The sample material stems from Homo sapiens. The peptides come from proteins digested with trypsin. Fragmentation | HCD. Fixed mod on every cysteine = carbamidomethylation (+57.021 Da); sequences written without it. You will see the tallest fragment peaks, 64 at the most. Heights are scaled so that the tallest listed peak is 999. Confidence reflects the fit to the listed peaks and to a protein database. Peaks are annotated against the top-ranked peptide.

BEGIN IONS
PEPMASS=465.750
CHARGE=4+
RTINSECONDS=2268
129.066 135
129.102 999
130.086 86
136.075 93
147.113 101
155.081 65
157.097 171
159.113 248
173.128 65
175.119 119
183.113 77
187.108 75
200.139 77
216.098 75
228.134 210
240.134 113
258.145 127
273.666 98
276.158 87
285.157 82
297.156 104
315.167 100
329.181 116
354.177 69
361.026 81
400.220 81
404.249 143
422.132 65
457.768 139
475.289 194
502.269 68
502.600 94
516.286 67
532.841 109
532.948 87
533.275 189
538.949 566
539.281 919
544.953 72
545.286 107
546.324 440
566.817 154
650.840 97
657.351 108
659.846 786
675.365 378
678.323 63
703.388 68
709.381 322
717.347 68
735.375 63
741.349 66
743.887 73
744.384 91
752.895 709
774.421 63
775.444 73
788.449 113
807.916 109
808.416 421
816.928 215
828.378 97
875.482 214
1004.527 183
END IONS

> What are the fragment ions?
147.113 = y(1) | 276.158 = y(2) | 404.249 = y(3) | 475.289 = y(4) | 546.324 = y(5) | 273.666 = y(5)++ | 675.365 = y(6) | 788.449 = y(7) | 875.482 = y(8) | 1004.527 = y(9) | 566.817 = y(10)++ | 659.846 = y(12)++ | 709.381 = y(13)++ | 752.895 = y(14)++ | 502.269 = y(14)+++ | 816.928 = y(15)++ | 544.953 = y(15)+++ | 129.066 = b(2) | 228.134 = b(3) | 129.102 = y(1)-H2O | 130.086 = y(1)-NH3 | 258.145 = y(2)-H2O | 657.351 = y(6)-H2O | 329.181 = y(6)-H2O++ | 650.840 = y(12)-H2O++ | 743.887 = y(14)-H2O++ | 744.384 = y(14)-NH3++ | 807.916 = y(15)-H2O++ | 808.416 = y(15)-NH3++ | 200.139 = a(3) | 157.097 = int(GV) | 159.113 = int(SV-CO) | 187.108 = int(SV) | 216.098 = int(QS) | 285.157 = int(GVQ) | 297.156 = int(VQS-H2O) | 315.167 = int(VQS) | 400.220 = int(EAAK) | 502.600 = y(14)+++ isotope | 545.286 = y(15)+++ isotope

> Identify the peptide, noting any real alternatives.
AGVQSVGEKESLEAAKEK
Probability: 0.99

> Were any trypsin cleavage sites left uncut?
Yes; the enzyme missed 2, after K9 and K16.

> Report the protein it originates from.
Zinc finger CCCH domain-containing protein 18 (ZC3H18, Q86VM9), residues 169 to 186.

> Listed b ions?
b2 and b3.